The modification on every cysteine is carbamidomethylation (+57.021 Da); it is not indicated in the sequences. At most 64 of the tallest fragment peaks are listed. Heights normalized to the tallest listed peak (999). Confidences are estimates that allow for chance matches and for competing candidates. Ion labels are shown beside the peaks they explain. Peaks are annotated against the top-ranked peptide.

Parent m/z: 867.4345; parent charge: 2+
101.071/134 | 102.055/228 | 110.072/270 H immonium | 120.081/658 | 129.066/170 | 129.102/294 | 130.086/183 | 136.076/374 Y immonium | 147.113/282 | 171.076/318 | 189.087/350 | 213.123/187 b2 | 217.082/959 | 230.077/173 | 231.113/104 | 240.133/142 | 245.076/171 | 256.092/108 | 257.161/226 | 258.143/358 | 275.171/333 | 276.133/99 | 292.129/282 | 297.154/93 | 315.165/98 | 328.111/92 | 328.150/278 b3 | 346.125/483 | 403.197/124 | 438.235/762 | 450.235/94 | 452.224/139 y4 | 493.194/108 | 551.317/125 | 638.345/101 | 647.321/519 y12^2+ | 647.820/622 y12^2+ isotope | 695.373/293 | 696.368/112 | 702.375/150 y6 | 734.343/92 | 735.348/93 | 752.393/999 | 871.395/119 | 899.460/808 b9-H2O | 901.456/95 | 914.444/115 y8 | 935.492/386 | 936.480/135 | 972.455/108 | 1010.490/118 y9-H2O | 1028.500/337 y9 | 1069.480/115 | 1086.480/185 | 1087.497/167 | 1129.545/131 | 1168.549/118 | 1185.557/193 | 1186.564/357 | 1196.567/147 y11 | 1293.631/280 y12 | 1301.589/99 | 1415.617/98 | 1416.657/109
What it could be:
* [+27.9949]-IADLPPANPDHIGGYR (prob. 0.75)
Measured neutral mass: 1732.854 Da

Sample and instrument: Sampled organism(s): Mus musculus. Sample conditions: genotype: wild type; material: skeletal muscle; extract: integral membrane fraction (carbonate-extracted); time: adult. The peptides result from digestion with trypsin.